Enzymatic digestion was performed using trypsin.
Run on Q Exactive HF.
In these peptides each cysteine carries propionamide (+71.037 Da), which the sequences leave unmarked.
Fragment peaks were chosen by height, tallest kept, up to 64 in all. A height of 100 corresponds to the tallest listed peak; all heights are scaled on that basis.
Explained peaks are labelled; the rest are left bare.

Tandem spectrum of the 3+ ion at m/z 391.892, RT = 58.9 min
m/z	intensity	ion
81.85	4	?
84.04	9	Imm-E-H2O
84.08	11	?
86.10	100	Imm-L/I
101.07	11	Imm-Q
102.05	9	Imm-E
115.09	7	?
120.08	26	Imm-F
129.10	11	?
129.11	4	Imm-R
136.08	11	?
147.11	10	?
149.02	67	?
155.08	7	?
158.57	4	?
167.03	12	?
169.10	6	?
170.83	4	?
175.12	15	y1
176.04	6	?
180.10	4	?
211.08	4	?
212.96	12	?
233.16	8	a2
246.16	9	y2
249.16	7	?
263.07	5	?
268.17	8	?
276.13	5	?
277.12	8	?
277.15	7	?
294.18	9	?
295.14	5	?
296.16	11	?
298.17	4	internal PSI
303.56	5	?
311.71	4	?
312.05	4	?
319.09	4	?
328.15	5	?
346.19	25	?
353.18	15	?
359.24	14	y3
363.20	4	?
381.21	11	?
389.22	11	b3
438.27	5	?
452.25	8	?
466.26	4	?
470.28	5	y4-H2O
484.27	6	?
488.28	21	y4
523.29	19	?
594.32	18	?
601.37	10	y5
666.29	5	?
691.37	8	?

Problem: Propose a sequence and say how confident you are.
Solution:
* LFQPSIELAR (confidence 99%)

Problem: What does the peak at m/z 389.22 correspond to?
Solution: Assignment for m/z 389.22: b3, i.e. the first 3 residues (LFQ), charge 1+.

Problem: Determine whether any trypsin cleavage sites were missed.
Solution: None present.

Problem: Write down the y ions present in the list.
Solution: y1, y2, y3, y4 and y5.